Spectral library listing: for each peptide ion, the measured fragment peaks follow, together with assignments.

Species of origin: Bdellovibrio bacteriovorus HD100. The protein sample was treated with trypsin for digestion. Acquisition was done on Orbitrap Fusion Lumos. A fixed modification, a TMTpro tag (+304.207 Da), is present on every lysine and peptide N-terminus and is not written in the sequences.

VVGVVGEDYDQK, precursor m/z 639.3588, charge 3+
1337.683	2 "b10"
1158.554	4 "y7"
1140.554	2 "y7-H2O"
1096.715	1
1059.597	16 "b8"
972.501	6 "y5"
944.576	7 "b7"
857.468	8 "y4"
815.529	12 "b6"
778.428	2
760.409	2
758.508	36 "b5"
745.290	2
730.516	3 "a5"
694.405	38 "y3"
677.379	6 "y3-NH3"
676.393	3 "y3-H2O"
659.440	100 "b4"
658.439	5
637.399	2
631.446	19 "a4"
580.187	2
579.378	32 "y2"
562.352	23 "y2-NH3"
562.175	3
560.372	58 "b3"
559.369	3
503.350	18 "b2"
477.018	1
461.304	2
451.319	60 "y1"
450.317	4
434.226	1
419.156	2
408.269	2
404.282	31 "b1"
401.165	12 "int VGED"
394.125	3 "int DYD"
388.288	6
379.759	4
376.288	8 "a1"
339.193	2 "y3-NH3(2+)"
330.224	4
321.209	19
316.227	2
305.214	9 "intact tag"
302.098	12 "int GED"
286.139	3 "int VGE"
284.087	4 "int GED-H2O"
281.680	3 "y2-NH3(2+)"
281.187	5
279.097	8 "int DY"
251.102	14 "int DY-CO"
245.077	3 "int ED"
230.170	6
227.067	3 "int ED-H2O"
226.822	20
187.071	8 "int GE"
136.075	24 "imm(Y)"
ID confidence: firm